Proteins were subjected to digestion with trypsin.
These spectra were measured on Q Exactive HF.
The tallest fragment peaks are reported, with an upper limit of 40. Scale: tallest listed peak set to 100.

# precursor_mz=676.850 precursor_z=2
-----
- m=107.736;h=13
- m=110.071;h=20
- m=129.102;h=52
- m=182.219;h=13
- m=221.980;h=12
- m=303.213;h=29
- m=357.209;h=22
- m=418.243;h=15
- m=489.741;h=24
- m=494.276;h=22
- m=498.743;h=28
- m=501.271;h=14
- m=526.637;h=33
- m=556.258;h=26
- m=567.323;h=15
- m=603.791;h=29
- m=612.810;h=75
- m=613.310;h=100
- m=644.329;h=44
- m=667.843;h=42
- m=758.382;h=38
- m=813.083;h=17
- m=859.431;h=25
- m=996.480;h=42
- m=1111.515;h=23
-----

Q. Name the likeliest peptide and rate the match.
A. KLDHTNPEDRK (99%)

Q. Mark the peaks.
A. 110.071 = imm(H) | 129.102 = y1-H2O | 303.213 = y2 | 357.209 = b3 | 418.243 = y3 | 489.741 = y8-H2O²⁺ | 494.276 = b4 | 498.743 = y8²⁺ | 556.258 = y9²⁺ | 603.791 = b10²⁺ | 612.810 = y10²⁺ | 613.310 = y10²⁺ isotope | 644.329 = y5 | 667.843 = p-H2O²⁺ | 758.382 = y6 | 859.431 = y7 | 996.480 = y8 | 1111.515 = y9